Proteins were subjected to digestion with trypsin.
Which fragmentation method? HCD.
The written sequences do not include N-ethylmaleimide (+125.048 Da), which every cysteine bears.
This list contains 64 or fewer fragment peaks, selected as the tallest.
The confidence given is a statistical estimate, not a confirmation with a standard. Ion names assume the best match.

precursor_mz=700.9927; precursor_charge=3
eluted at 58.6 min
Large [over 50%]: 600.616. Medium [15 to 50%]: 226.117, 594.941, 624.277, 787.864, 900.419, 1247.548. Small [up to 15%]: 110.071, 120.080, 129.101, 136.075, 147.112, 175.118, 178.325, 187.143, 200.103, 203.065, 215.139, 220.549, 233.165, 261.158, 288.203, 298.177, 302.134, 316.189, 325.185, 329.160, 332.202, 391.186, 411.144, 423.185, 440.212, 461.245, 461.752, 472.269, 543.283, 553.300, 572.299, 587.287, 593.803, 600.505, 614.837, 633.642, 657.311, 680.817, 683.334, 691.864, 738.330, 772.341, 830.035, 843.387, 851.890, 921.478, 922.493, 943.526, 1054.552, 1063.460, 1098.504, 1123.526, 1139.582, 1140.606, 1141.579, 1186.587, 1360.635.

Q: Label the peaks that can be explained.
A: y1 at 175.118 | y5 at 657.311 | y5++ at 329.160 | y6 at 772.341 | y8 at 1063.460 | y10 at 1247.548 | y10++ at 624.277 | y11 at 1360.635 | y11++ at 680.817 | y12++ at 738.330 | y13++ at 787.864 | y14++ at 851.890 | y15++ at 900.419 | y15+++ at 600.616 | y16+++ at 633.642 | b2 at 203.065 | b3 at 302.134 | y14-NH3++ at 843.387 | internal-LPS at 298.177 | internal-VPQ at 325.185 | internal-DVPQ at 440.212 | internal-PQVDL at 553.300 | immonium H at 110.071 | immonium Y at 136.075

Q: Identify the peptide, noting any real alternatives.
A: SDVPQVDLPSYQDHVMDR [0.99]